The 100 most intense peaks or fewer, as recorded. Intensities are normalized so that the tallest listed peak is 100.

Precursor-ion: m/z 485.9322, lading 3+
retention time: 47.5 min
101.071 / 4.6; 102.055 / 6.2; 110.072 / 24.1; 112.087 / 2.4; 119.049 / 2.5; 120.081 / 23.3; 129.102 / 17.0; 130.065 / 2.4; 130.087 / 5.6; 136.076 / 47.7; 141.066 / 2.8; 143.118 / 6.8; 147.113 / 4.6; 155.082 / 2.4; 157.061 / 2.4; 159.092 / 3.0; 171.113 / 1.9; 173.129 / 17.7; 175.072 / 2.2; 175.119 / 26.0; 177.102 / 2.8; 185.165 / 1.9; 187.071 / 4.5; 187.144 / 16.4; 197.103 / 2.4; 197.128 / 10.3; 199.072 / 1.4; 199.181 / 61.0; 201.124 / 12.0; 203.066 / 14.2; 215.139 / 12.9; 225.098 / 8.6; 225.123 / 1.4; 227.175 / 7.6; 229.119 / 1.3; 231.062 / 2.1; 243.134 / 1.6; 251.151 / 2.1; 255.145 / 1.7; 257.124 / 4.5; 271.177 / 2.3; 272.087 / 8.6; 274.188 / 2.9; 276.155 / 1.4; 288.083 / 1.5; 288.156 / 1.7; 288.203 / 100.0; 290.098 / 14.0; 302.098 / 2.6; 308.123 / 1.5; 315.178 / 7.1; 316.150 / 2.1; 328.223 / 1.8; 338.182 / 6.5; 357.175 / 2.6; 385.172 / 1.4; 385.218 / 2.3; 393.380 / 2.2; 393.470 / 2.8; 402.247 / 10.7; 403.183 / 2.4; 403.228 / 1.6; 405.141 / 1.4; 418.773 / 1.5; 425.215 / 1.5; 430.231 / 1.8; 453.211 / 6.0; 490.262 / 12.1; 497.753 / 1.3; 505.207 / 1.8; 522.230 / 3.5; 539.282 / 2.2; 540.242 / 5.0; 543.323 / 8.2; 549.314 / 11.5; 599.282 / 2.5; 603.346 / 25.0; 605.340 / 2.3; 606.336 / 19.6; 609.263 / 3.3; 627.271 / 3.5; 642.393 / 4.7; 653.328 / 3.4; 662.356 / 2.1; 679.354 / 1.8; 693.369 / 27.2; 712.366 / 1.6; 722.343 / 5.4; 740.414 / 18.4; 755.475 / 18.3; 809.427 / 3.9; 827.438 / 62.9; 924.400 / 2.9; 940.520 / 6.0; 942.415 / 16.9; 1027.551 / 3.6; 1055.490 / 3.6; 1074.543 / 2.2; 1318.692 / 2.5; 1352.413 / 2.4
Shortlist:
1. IISDSISHLSDLR (99%)
Modifications: none | Formula: C62H106N18O22 | Calculated mass: 1454.7729 Da | Intensity explained: 52% | Bonds covered: 9 of 12 | Species: Schistosoma mansoni | Precursor neutral mass: 1454.775 Da
Fragment annotation: y1 +R 175.119 | y2 +L 288.203 | y3 +D 403.228 | y4 +S 490.262 | y5 +L 603.346 | y7 +SH 827.438 | y8 +I 940.520 | y9 +S 1027.551 | b2 +II 227.175 | y2-NH3 271.177 | y3-H2O 385.218 | y7-H2O 809.427 | a2 199.181 | int(IS-CO) 173.129 | int(SD-CO) 175.072 | int(SH-CO) 197.103 | int(IS) 201.124 | int(SD) 203.066 | int(SH) 225.098 | int(DL) 229.119 | int(HL) 251.151 | int(SDS-H2O) 272.087 | int(SIS) 288.156 | int(SDS) 290.098 | int(ISD) 316.150 | int(ISH) 338.182 | int(ISDS) 403.183 | int(SISH) 425.215 | int(HLSD) 453.211 | imm(H) 110.072 | imm(R-NH3) 112.087
Probable co-eluting peptide: ELADDGYSGFQVR, 3+, precursor 486.23. Ions: b2 243.134 | y2 274.188 | y3 402.247 | y4 549.314 | y5 606.336 | y6 693.369

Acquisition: The sample is from Schistosoma mansoni. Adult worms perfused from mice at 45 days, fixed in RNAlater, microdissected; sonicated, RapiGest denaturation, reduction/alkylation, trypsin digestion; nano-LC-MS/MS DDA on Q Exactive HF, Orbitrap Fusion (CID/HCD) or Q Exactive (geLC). Sample conditions: material: esophageal fragment; time: adult, 45 days after mouse infection. Digest: trypsin.